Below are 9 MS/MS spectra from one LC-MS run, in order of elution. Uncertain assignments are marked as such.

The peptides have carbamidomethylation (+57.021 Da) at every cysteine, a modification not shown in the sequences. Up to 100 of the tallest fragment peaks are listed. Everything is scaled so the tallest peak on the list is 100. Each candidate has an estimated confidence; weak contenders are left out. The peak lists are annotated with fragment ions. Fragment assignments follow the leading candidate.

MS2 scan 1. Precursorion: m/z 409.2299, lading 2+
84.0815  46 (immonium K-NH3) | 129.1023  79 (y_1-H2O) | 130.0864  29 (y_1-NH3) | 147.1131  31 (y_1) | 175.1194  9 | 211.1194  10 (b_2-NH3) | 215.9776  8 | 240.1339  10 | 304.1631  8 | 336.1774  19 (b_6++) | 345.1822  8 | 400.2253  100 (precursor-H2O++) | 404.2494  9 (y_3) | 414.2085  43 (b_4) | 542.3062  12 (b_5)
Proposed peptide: ARADKEK [55%] or something else [45%]

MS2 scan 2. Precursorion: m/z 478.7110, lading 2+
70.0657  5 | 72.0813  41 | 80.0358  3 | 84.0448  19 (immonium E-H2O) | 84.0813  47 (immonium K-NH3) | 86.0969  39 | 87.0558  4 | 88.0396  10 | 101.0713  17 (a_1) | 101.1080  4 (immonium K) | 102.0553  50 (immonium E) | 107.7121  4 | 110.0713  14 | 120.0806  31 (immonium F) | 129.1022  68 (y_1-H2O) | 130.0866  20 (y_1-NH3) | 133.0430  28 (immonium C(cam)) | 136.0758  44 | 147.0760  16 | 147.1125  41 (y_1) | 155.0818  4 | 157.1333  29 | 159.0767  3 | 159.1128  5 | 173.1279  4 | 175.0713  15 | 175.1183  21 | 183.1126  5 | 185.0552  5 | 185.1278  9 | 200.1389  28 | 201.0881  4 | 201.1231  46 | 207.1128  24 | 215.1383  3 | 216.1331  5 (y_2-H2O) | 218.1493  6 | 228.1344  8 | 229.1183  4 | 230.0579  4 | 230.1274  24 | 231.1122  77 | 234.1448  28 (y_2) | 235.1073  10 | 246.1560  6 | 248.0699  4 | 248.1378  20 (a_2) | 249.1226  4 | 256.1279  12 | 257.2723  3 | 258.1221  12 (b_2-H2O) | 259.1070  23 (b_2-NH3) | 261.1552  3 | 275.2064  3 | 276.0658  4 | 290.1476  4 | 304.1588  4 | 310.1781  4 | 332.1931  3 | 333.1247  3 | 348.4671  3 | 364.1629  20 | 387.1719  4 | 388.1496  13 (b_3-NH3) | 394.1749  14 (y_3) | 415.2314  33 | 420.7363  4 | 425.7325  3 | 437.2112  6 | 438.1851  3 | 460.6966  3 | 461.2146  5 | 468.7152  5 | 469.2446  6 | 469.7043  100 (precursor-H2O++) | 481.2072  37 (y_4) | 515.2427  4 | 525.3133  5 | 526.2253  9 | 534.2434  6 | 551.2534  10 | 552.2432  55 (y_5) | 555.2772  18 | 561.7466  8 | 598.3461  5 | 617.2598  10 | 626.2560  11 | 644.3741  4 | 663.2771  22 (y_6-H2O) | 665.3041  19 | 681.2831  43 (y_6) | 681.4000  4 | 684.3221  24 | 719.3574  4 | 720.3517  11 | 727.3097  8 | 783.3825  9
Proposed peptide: QFEASCSK [98%]
Precursor error: +0.5 ppm
Share of listed intensity explained: 45%

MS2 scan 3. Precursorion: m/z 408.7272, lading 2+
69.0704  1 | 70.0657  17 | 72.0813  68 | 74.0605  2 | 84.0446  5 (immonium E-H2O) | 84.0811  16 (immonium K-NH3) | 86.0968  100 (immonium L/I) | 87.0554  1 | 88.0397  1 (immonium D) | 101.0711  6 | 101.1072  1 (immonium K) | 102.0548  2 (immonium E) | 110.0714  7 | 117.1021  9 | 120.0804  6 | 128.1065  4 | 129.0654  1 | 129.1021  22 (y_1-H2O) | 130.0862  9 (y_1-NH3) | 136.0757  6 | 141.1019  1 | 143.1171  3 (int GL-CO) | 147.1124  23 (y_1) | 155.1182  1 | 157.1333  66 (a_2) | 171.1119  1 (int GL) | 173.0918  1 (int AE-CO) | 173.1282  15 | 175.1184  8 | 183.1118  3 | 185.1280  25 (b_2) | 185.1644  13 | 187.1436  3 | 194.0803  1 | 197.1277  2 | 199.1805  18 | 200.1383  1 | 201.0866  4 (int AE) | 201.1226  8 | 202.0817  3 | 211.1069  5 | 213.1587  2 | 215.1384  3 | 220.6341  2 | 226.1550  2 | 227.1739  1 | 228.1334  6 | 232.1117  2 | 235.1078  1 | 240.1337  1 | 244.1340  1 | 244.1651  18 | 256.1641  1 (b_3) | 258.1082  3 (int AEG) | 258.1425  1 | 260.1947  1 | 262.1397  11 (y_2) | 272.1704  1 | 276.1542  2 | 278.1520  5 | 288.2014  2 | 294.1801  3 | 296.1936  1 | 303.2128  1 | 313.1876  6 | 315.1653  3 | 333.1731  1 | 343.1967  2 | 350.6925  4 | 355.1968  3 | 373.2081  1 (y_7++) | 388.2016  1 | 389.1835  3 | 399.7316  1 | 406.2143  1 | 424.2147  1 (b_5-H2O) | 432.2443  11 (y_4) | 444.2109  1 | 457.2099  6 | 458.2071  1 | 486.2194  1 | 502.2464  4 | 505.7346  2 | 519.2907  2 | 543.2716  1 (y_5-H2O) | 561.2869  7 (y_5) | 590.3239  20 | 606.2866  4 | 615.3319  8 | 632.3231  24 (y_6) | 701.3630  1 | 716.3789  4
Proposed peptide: ALAEGLDK [90%]
Precursor error: +1.2 ppm
Share of listed intensity explained: 50%

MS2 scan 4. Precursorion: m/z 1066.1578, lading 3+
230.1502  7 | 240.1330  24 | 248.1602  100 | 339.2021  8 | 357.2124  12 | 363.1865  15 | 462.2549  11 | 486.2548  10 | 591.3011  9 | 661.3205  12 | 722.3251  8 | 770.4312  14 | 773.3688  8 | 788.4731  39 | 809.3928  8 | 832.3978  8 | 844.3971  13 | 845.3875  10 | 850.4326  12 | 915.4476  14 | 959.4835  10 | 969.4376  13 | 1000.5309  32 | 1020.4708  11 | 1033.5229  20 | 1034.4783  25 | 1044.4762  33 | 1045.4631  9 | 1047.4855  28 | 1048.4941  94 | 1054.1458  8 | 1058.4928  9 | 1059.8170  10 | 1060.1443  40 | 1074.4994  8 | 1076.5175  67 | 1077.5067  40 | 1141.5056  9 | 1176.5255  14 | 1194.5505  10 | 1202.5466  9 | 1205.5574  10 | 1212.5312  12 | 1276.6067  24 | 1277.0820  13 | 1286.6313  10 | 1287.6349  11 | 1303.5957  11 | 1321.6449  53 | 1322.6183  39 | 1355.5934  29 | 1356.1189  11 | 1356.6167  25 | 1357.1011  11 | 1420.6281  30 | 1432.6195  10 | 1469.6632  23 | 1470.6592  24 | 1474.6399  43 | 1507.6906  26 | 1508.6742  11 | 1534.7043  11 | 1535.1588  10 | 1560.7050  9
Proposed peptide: unknown

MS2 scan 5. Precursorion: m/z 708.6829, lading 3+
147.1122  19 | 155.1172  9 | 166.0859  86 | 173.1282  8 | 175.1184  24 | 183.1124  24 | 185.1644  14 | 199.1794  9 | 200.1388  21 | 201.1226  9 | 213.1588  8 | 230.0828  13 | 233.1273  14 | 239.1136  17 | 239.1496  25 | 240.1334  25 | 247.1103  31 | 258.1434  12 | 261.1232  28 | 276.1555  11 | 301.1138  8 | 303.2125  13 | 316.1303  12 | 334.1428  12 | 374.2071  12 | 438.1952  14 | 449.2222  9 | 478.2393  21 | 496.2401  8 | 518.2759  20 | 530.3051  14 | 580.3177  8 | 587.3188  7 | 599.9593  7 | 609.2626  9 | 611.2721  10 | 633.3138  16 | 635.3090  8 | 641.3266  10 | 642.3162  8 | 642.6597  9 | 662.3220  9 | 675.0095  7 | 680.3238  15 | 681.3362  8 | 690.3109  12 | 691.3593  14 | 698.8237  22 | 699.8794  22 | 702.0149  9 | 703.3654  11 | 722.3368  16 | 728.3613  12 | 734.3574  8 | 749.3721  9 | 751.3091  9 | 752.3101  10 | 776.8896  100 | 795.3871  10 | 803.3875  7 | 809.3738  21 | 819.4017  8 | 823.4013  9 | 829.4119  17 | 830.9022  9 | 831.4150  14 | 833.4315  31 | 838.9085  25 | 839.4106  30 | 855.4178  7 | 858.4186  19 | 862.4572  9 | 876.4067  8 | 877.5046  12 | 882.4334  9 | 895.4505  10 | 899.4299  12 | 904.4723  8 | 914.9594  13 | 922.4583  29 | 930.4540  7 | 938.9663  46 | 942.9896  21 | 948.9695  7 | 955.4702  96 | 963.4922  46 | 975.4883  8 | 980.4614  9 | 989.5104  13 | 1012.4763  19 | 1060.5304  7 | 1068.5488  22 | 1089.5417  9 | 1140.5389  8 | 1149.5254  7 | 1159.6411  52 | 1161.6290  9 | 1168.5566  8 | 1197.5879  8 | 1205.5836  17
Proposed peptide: none found

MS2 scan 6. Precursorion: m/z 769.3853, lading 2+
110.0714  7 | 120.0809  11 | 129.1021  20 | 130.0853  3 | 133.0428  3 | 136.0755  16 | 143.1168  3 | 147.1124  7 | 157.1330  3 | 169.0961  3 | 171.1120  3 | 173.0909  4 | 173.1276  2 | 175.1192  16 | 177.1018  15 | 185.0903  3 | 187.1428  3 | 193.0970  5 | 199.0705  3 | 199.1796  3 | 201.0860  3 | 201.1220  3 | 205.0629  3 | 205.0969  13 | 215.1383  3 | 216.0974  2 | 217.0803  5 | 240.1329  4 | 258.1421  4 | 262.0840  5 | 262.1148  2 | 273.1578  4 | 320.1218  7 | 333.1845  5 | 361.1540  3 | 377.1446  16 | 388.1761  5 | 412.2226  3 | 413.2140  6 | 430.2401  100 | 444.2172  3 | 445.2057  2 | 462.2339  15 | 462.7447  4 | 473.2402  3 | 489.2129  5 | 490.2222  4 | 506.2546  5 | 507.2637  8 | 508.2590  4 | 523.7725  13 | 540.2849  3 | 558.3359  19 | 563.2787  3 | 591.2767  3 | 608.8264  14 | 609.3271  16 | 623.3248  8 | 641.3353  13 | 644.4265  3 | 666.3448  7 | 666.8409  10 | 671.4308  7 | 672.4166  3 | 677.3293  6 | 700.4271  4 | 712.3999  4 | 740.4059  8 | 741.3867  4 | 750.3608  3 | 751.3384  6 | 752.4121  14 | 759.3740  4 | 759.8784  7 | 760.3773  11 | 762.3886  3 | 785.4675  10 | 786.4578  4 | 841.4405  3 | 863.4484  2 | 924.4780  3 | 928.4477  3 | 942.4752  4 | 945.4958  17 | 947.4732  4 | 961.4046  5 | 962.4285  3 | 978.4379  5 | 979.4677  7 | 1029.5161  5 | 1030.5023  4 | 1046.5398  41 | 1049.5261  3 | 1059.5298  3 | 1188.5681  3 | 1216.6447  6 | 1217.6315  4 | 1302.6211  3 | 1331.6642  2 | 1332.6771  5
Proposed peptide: not identified

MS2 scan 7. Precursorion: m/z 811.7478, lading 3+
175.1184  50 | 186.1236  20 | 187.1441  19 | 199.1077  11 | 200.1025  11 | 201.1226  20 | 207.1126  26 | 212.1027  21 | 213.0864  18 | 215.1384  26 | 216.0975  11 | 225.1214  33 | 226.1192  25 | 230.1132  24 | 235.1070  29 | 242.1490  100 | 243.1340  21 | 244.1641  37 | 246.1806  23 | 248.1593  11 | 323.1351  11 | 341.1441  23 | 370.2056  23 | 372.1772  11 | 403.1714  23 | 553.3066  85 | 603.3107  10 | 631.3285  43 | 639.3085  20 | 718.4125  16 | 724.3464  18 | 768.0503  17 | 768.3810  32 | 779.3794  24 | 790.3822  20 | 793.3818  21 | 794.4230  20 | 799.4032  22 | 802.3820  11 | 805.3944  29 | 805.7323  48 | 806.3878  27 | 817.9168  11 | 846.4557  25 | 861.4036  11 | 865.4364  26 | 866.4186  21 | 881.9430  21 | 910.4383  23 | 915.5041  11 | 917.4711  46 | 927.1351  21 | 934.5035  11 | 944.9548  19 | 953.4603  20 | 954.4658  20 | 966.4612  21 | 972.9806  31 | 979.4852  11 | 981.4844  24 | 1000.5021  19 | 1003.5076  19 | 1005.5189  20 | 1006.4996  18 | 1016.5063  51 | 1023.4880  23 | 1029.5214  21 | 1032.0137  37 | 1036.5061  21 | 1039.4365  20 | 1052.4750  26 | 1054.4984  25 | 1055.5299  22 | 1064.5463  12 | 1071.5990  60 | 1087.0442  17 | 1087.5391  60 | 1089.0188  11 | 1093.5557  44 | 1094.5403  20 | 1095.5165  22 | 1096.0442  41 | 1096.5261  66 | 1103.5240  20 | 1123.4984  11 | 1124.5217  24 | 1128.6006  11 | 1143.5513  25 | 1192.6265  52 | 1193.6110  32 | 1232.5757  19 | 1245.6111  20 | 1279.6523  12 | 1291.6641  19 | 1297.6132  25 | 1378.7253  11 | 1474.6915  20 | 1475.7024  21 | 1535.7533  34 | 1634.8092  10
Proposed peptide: no confident match

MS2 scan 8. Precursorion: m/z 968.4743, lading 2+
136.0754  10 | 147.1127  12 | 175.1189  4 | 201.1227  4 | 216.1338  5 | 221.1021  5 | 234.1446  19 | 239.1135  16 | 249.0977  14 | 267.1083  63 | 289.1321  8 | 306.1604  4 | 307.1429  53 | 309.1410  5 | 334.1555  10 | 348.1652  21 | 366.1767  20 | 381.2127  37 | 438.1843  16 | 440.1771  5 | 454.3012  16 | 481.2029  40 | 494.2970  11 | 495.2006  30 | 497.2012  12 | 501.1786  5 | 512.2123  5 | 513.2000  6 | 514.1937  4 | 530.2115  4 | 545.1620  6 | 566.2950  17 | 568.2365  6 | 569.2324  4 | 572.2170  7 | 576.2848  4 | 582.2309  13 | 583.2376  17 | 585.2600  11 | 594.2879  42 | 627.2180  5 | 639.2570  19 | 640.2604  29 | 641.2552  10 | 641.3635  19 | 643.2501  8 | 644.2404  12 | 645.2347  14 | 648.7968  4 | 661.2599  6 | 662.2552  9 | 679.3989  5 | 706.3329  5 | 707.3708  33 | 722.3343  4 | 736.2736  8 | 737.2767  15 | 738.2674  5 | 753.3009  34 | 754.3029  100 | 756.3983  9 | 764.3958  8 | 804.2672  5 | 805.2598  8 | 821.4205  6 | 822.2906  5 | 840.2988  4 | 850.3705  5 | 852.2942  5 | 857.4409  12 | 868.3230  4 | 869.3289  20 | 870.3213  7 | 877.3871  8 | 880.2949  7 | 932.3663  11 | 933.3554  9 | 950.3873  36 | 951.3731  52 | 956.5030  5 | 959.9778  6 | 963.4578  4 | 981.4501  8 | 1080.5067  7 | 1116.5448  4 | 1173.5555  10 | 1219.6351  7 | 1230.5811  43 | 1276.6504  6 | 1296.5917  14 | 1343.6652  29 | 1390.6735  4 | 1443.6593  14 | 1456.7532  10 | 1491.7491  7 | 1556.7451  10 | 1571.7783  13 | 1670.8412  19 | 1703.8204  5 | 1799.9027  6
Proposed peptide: not identified

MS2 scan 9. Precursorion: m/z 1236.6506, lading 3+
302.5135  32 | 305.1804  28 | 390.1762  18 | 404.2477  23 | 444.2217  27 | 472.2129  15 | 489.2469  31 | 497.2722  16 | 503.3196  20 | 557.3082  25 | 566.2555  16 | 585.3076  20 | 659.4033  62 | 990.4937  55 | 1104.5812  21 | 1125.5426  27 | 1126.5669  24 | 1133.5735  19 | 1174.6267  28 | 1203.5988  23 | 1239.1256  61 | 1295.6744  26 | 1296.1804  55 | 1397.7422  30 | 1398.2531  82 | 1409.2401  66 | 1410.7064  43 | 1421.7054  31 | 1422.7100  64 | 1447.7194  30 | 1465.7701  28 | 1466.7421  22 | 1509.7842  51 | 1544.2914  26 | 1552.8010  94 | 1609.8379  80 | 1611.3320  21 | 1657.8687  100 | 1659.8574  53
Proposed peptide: no confident match

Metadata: The sample material stems from Nasonia vitripennis. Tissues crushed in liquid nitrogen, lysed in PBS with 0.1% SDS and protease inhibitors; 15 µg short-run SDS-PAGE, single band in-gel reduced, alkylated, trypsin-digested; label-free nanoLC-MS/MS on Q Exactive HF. Protease for the digest: trypsin. Measurements were performed with Q Exactive HF as the instrument.